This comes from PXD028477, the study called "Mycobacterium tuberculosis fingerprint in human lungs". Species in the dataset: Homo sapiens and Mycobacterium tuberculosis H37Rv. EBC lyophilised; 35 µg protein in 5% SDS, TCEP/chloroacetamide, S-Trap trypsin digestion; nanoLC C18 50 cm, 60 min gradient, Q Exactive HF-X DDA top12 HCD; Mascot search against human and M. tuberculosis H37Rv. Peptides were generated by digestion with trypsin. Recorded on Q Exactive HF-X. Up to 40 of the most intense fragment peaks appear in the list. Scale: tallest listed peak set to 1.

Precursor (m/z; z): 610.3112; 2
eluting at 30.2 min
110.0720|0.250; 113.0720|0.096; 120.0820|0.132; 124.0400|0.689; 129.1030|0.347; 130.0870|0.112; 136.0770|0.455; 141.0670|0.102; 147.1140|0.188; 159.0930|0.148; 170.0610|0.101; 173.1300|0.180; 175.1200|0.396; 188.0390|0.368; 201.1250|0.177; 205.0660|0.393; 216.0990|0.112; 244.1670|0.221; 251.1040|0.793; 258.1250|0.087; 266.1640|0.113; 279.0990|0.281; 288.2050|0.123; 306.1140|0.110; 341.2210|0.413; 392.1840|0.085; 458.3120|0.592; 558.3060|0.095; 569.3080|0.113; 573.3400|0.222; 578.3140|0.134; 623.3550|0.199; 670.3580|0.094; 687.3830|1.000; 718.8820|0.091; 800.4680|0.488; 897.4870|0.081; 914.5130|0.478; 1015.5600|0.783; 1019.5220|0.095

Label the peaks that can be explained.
[(175.1200, "y(1) +R"), (288.2050, "y(2) +L"), (458.3120, "y(4) +GL"), (573.3400, "y(5) +D"), (687.3830, "y(6) +N"), (800.4680, "y(7) +I"), (914.5130, "y(8) +N"), (1015.5600, "y(9) +T"), (205.0660, "b(2) +GM(+15.99)"), (306.1140, "b(3) +T"), (670.3580, "y(6)-NH3"), (897.4870, "y(8)-NH3"), (141.0670, "b(2)-CH4SO"), (578.3140, "precursor-CH4SO++"), (216.0990, "internal TN")]

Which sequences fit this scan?
1. GM(+15.99)TNINDGLLR (very high)

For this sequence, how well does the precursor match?
Since the calculated m/z is 610.3086, the error works out to +4.2 ppm.

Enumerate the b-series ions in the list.
b2 and b3.

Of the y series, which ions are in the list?
y1, y2, y4, y5, y6, y7, y8 and y9.